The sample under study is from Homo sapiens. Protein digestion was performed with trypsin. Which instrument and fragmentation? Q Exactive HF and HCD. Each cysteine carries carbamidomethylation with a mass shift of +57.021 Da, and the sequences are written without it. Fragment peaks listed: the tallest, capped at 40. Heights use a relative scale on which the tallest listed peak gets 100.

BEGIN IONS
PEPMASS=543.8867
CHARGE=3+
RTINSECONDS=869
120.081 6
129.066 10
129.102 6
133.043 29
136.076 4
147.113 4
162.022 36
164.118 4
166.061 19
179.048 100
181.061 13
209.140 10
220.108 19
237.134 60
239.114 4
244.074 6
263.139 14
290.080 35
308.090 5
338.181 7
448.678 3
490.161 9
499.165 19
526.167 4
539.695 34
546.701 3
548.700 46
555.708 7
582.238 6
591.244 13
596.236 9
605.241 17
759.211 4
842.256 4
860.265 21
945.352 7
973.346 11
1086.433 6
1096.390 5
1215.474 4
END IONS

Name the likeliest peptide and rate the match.
VHTECCHGDLLEC
P(correct): 0.99

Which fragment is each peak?
- 179.048: y1
- 308.090: y2
- 237.134: b2
- 338.181: b3
- 1096.390: b9
- 548.700: b9^2+
- 605.241: b10^2+
- 290.080: y2-H2O
- 539.695: b9-H2O^2+
- 596.236: b10-H2O^2+
- 209.140: a2
- 239.114: HT internal
- 133.043: imm C(cam)

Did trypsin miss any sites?
No, none.